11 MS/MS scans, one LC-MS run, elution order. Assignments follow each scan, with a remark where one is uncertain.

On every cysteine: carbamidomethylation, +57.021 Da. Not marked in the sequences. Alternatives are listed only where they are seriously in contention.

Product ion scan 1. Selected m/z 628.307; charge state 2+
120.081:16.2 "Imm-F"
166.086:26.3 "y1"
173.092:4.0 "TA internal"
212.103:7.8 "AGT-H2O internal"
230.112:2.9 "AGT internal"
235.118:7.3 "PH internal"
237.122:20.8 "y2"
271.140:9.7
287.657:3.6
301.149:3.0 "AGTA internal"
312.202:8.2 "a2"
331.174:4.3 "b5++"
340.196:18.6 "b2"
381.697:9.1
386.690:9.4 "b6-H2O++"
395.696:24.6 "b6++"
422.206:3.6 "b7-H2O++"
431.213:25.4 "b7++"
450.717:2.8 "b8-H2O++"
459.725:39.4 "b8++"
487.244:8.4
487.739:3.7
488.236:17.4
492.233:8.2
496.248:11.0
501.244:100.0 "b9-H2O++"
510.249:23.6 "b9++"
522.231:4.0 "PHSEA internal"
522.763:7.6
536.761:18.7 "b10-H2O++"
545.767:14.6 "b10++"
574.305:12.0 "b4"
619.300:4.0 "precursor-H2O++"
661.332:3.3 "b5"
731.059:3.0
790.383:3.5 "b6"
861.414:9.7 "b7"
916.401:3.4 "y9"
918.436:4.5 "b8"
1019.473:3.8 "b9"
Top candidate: PK[+114.0429]PHSEAGTAF, high
Measured neutral mass: 1254.599 Da; Peptide ends: one end was not made by the enzyme

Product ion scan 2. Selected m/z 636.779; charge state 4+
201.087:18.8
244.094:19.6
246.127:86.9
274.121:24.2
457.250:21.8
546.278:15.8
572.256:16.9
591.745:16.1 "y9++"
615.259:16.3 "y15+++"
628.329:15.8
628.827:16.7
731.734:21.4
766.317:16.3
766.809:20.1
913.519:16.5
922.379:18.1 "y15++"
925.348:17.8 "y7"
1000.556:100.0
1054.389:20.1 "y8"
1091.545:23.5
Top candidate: GGK[+114.0429]QASGPSQDSFKEECECTAR picked at isotope +1, low
Measured neutral mass: 2543.087 Da (M+1 peak)

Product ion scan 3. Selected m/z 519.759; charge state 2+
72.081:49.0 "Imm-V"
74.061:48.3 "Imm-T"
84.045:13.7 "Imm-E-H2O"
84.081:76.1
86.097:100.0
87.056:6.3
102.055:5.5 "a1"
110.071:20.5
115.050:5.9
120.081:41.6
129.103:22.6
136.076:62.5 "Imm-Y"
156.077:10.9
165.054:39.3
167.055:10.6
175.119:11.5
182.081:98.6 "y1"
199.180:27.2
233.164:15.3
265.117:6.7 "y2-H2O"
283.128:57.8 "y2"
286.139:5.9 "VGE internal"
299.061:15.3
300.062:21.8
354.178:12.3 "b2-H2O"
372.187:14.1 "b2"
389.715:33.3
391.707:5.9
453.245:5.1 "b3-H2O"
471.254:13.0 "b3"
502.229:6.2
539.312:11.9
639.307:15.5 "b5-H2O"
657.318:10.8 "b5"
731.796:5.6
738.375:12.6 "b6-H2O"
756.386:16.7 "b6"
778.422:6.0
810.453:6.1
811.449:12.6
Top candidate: EK[+114.0429]VGEVTY, high
Measured neutral mass: 1037.503 Da; Peptide ends: one end was not made by the enzyme

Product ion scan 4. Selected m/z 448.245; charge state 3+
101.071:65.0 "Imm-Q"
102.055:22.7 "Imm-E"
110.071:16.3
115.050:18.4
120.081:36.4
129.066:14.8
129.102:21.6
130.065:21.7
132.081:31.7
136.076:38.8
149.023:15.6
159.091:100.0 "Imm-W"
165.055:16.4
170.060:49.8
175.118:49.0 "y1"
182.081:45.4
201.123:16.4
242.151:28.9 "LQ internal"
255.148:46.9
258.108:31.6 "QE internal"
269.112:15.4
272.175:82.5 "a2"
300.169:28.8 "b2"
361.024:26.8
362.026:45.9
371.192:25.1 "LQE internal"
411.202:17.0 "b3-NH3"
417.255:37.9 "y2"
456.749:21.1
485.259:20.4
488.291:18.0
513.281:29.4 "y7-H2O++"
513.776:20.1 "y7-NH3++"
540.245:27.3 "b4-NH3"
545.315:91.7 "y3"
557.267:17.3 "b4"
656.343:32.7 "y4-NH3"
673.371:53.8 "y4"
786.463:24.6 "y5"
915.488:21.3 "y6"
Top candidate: WLQELQQK[+114.0429]R, high
Measured neutral mass: 1341.713 Da; Peptide ends: one end was not made by the enzyme

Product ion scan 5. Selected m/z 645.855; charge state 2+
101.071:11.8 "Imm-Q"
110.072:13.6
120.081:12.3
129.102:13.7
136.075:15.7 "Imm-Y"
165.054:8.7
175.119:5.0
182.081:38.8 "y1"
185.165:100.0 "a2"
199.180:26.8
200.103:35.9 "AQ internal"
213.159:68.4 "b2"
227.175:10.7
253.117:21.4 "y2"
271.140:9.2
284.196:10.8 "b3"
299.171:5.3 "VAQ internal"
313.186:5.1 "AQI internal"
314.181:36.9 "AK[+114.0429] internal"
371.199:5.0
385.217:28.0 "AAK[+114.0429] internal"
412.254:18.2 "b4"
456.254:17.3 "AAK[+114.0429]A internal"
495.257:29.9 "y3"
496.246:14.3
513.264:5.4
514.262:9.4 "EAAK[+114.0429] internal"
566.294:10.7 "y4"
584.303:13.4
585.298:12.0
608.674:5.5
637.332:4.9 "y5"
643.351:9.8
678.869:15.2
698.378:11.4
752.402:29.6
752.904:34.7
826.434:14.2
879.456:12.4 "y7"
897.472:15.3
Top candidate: LVAQIEAAK[+114.0429]AY, high
Measured neutral mass: 1289.695 Da; Peptide ends: one end was not made by the enzyme

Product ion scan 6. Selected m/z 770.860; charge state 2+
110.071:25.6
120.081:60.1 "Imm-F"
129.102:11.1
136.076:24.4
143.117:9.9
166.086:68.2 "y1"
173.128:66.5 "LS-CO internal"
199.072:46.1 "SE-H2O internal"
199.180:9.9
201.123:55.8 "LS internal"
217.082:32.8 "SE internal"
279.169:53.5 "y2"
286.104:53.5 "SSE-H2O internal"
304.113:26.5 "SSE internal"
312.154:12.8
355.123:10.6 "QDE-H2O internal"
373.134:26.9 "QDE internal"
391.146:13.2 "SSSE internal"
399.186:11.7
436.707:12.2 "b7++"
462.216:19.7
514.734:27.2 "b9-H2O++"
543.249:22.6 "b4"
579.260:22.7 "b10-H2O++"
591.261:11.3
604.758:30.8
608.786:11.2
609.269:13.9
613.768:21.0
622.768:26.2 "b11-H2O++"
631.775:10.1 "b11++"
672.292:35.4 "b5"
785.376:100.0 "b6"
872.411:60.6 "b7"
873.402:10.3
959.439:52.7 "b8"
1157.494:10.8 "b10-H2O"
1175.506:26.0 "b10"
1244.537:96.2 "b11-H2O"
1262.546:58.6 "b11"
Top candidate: K[+114.0429]GQDELSSSESLF, high
Measured neutral mass: 1539.705 Da; Peptide ends: one end was not made by the enzyme

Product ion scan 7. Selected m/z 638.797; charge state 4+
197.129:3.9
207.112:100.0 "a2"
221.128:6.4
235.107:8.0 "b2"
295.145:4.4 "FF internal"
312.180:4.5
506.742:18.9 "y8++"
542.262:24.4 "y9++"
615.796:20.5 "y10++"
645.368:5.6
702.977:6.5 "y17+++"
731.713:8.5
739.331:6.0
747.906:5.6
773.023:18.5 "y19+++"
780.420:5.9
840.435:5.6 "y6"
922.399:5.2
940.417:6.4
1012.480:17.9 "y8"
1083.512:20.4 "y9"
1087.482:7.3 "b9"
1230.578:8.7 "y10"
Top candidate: SFPLHFDENSFFAGDK[+114.0429]NEAHK picked at isotope +1, fairly high
Measured neutral mass: 2551.159 Da (M+1 peak)

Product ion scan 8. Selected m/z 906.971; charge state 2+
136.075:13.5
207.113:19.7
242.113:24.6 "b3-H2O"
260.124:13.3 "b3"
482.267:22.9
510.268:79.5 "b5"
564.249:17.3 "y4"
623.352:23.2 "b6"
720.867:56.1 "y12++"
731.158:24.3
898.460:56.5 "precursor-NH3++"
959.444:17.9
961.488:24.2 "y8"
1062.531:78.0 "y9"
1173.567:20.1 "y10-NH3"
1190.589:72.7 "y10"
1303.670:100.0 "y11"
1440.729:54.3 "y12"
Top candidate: ASTLHLQTGNLLNW[+31.9898]GR, very low
Measured neutral mass: 1811.927 Da

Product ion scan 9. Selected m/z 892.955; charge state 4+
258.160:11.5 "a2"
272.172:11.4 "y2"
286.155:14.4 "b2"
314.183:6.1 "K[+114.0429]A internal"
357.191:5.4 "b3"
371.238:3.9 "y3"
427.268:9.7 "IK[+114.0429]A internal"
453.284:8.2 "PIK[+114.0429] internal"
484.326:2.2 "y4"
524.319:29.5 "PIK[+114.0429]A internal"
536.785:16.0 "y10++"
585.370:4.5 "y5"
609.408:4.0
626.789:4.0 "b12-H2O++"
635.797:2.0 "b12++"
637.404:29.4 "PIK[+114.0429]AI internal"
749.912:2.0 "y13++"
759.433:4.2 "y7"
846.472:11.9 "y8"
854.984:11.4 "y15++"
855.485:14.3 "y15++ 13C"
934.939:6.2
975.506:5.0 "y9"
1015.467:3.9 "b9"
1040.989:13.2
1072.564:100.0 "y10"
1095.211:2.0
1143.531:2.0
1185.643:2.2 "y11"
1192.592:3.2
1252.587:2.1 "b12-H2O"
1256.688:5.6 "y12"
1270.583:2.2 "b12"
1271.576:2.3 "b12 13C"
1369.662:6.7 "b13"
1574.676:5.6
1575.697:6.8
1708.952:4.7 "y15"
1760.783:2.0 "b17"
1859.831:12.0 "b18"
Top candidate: VWAYDVHGSGPTVSSCGVPIK[+114.0429]AIPESSSTLVPR picked at isotope +1, high
Measured neutral mass: 3567.791 Da (M+1 peak)

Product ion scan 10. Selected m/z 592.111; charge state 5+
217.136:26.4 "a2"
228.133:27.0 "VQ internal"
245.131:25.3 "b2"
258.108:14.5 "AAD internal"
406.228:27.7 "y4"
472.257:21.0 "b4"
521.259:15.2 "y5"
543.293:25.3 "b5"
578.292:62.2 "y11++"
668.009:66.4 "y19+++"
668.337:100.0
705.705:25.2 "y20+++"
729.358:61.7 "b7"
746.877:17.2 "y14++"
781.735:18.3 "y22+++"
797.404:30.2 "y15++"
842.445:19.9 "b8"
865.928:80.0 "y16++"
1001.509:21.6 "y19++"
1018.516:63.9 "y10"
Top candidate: LMVQAADLLSAIHTSLHHGIQAQN[+0.9840]GTTK, high
Measured neutral mass: 2955.519 Da

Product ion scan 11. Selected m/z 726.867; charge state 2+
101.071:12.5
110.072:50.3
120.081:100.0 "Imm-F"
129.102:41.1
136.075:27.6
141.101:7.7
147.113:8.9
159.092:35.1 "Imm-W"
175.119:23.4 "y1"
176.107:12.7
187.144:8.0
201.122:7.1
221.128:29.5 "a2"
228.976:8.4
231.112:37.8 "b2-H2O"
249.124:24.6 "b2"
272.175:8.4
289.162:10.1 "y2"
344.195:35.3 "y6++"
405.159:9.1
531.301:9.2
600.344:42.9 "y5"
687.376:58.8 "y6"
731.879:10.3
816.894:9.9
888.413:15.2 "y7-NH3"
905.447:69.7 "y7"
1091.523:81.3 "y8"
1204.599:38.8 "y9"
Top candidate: FTLWW[+31.9898]SPTINR, fairly high
Measured neutral mass: 1451.719 Da

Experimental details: Sample species: Mus musculus. For digestion, trypsin was used. Spectra were acquired by HCD fragmentation; the instrument was Q Exactive.